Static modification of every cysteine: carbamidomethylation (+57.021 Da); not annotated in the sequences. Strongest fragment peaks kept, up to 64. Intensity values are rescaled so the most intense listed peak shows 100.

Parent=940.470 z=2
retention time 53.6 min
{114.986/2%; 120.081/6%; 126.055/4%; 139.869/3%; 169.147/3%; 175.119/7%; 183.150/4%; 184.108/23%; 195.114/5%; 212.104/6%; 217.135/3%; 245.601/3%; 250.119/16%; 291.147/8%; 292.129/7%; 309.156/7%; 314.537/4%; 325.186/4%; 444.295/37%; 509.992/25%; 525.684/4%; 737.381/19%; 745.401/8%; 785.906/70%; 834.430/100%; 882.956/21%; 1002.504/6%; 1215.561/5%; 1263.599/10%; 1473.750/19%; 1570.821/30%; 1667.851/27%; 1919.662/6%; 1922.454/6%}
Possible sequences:
#1 NPPPPINFQEWDGLVR at M+1	90%
PTMs: none | Molecular formula: C87H127N23O24 | Theoretical neutral mass: 1877.9424 Da | Cleavages seen: 9 of 15 | Protein's organism: Homo sapiens | Precursor neutral mass: 1878.925 Da (M+1 peak) | Residues the ladder does not order: P5-I6, N7-F8, Q9-E10, W11-D12, G13-V15
Fragment annotation:
  120.081 immonium F
  175.119 y1
  184.108 a2
  195.114 PP internal
  212.104 b2
  291.147 b3-H2O
  292.129 b3-NH3
  309.156 b3
  325.186 PIN internal
  444.295 y4
  737.381 y12^2
  745.401 y6
  785.906 y13^2
  834.430 y14^2
  882.956 y15^2
  1002.504 y8
  1263.599 y10
  1473.750 y12
  1570.821 y13
  1667.851 y14

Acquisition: The sample is from Homo sapiens. The digesting enzyme was trypsin. Method used for fragmentation: HCD.